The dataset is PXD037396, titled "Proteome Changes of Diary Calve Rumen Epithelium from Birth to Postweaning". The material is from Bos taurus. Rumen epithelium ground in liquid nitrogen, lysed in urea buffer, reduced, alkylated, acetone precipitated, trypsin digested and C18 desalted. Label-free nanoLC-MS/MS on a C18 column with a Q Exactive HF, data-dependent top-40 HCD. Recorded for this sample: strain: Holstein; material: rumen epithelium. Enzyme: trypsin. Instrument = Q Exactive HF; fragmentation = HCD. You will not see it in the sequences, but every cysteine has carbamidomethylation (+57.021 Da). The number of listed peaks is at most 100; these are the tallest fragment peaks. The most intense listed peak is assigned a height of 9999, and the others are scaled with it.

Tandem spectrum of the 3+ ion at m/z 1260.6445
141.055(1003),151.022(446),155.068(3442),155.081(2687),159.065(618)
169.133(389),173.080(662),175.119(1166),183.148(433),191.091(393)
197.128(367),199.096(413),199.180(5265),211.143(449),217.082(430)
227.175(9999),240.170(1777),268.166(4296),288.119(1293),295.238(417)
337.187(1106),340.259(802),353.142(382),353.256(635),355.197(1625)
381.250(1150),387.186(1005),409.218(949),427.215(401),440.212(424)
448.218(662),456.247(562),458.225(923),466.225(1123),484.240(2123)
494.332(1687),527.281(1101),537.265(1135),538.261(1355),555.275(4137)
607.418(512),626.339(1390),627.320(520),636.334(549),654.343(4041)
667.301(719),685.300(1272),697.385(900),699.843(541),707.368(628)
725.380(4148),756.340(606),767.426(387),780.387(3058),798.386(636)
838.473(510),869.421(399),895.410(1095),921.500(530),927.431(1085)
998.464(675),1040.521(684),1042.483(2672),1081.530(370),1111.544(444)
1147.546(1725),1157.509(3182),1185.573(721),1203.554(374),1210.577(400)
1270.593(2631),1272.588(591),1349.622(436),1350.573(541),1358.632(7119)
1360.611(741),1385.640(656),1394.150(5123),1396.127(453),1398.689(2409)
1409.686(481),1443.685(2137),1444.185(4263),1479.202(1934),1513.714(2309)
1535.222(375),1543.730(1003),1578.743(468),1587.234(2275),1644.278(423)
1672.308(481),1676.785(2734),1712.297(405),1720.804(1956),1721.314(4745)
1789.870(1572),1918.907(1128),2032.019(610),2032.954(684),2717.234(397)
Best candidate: ILIPGISEAVAPVTEEELELYDKIDFDLEEYAR (99%)
Modified residues: none; Theoretical neutral mass: 3778.9081 Da; Error: +1.0 ppm; Bond coverage: 25 of 32; Taxon: Bos taurus; Neutral mass: 3778.912 Da
Marked peaks: 155.08 is internal PG; 169.13 is internal PV-CO; 175.12 is y1; 183.15 is internal IP-CO; 197.13 is internal PV; 199.18 is a2; 211.14 is internal IP; 217.08 is internal SE; 227.18 is b2; 268.17 is internal IPG; 288.12 is internal SEA; 340.26 is b3; 355.20 is internal PGIS; 381.25 is internal LIPG; 387.19 is internal GISE; 409.22 is y3; 427.22 is internal PVTE; 448.22 is y7^2+; 484.24 is internal PGISE; 494.33 is b5; 538.26 is y4; 555.28 is internal PGISEA; 607.42 is b6; 667.30 is y5; 685.30 is internal PVTEEE; 699.84 is y11^2+; 780.39 is y6; 895.41 is y7; 1042.48 is y8; 1157.51 is y9; 1270.59 is y10; 1349.62 is y22-H2O^2+; 1358.63 is y22^2+; 1385.64 is y23-NH3^2+; 1394.15 is y23^2+; 1398.69 is y11; 1443.69 is y24^2+; 1444.19 is y24^2+ M+1; 1479.20 is y25^2+; 1513.71 is y12; 1535.22 is y26-NH3^2+; 1543.73 is y26^2+; 1578.74 is y27-NH3^2+; 1587.23 is y27^2+; 1672.31 is y29^2+; 1676.79 is y13; 1712.30 is y30-NH3^2+; 1720.80 is y30^2+; 1721.31 is y30^2+ M+1; 1789.87 is y14; 1918.91 is y15; 2032.02 is y16